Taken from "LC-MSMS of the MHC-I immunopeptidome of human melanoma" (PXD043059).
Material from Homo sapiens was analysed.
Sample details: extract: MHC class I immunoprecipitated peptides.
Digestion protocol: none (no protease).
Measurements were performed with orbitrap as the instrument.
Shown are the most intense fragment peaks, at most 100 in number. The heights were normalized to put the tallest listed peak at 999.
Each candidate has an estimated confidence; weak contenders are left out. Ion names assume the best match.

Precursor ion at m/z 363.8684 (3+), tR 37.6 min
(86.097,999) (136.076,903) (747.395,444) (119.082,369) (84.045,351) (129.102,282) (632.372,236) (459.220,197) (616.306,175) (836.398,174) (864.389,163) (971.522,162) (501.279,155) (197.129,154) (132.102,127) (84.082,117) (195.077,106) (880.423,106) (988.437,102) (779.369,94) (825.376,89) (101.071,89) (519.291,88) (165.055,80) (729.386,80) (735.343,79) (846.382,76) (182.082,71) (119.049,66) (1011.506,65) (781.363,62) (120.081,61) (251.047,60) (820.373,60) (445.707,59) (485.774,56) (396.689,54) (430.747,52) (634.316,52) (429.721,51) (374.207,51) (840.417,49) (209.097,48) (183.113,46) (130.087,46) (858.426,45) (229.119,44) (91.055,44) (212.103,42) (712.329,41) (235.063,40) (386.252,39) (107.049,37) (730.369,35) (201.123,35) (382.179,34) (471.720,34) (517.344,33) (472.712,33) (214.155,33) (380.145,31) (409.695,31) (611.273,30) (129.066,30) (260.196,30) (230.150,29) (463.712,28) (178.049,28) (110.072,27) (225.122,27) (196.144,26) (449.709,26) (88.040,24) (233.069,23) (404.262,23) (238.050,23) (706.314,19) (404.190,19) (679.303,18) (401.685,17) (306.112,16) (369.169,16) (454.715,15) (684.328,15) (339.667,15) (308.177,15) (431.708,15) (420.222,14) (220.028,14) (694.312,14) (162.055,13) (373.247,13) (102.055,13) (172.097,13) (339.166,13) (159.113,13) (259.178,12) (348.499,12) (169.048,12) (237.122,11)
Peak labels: y1 +I 132.102 | y2 +K 260.196 | y4 +RT 517.344 | y4^2 259.178 | y5 +D 632.372 | y6 +D 747.395 | y6^2 374.207 | y7^2 +L 430.747 | y5-NH3^2 308.177 | y6-H2O 729.386 | y6-NH3 730.369 | y8-NH3 971.522 | y8-H2O^2 485.774 | b2-H2O 212.103 | b6-NH3 712.329 | int(RTK) 386.252 | int(DRTK) 501.279 | imm Q-NH3 84.045 | imm K-NH3 84.082 | imm L/I 86.097 | imm D 88.040 | imm Q 101.071
Candidate: TQLDDRTKI (confident)
Chemical formula: C45H80N14O17; Calculated mass: 1088.5826 Da; Backbone bonds with an ion: 6 of 8; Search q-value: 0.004; Protein: Cohesin subunit SA-2 (STAG2, Q8N3U4); Residues: 555-563; Organism: Homo sapiens; Order not shown by the fragments: T1-Q2, R6-T7